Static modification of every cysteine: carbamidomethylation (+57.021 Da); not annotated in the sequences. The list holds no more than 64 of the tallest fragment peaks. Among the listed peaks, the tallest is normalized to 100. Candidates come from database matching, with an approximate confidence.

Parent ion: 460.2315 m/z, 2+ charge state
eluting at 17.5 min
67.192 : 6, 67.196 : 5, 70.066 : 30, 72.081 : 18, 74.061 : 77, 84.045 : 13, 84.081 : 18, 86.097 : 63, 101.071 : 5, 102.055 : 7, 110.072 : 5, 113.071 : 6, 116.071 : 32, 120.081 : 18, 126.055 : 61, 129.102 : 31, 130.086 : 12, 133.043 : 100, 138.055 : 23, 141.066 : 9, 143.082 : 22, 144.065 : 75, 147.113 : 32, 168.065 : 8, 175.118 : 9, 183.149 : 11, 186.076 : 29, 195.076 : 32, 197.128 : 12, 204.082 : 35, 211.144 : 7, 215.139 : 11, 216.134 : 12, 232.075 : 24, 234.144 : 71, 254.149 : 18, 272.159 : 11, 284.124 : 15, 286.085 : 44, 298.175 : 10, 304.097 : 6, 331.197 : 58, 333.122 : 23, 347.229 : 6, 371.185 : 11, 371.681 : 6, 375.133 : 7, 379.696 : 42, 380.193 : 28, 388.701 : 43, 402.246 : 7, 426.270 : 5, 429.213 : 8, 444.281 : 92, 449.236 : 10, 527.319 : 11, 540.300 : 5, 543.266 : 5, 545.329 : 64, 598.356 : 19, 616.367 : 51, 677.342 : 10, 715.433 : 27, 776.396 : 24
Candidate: (+42.01)-TCATPISK
Confidence in the match: secure
PTMs: acetylation on the N-terminus
Calculated mass: 918.4481 Da
Bond coverage: 7 of 7
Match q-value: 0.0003
Neutral mass: 918.448 Da
Residues whose order the peaks leave open: none
Fragment assignments:
70.066 imm(P)
74.061 imm(T)
84.081 imm(K-NH3)
86.097 imm(L/I)
116.071 a1
129.102 y1-H2O
130.086 y1-NH3
133.043 imm(C(cam))
144.065 b1
147.113 y1
183.149 PI-CO internal
204.082 CA-CO internal
211.144 PI internal
216.134 y2-H2O
232.075 CA internal
234.144 y2
286.085 b2-H2O
298.175 PIS internal
304.097 b2
333.122 CAT internal
347.229 y3
375.133 b3
379.696 y7-H2O^2+
380.193 y7-NH3^2+
388.701 y7^2+
426.270 y4-H2O
444.281 y4
527.319 y5-H2O
545.329 y5
598.356 y6-H2O
616.367 y6
776.396 y7

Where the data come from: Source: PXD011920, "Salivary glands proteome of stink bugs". Recorded for this sample: material: salivary glands (mature females); extract: soluble protein, trypsin digest. The digest was prepared with trypsin. Instrument | Q Exactive Plus.